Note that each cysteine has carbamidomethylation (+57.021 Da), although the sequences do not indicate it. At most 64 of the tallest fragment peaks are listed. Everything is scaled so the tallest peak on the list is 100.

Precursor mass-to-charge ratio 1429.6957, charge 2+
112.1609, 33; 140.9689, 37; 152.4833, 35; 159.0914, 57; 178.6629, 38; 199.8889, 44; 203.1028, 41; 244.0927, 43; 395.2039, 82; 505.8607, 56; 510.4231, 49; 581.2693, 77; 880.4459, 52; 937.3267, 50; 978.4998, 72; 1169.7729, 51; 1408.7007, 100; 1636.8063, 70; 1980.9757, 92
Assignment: FGWIDFIDDIEVSTELLNAVADYGR
Certainty: 0.60
Observed mass: 2857.377 Da
Ion assignments:
112.1609, 33 ?; 140.9689, 37 ?; 152.4833, 35 ?; 159.0914, 57 W immonium; 178.6629, 38 ?; 199.8889, 44 ?; 203.1028, 41 ?; 244.0927, 43 ?; 395.2039, 82 y3; 505.8607, 56 ?; 510.4231, 49 ?; 581.2693, 77 y5; 880.4459, 52 ?; 937.3267, 50 ?; 978.4998, 72 y9; 1169.7729, 51 ?; 1408.7007, 100 y13; 1636.8063, 70 y15; 1980.9757, 92 ?

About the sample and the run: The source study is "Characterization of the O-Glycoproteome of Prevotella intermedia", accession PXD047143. The origin of the sample is Prevotella intermedia ATCC 25611 = DSM 20706. Prevotella intermedia was fractionated into membrane, soluble, detergent-extracted inner membrane and outer membrane vesicle samples to characterise its O-glycoproteome. Some membrane and vesicle samples were partially deglycosylated with trifluoromethanesulfonic acid. Proteins were separated by SDS-PAGE into 12 gel segments, digested and analysed by LC-MS/MS. Cells lysed and fractionated; SDS-PAGE into 12 gel segments, in-gel trypsin digestion; Dionex UHPLC with Orbitrap Fusion Lumos, FAIMS, HCD/CID/ETD/EThcD. Recorded for this sample: strain: ATCC 25611. enzyme=trypsin. MS/MS acquired on Orbitrap Fusion Lumos.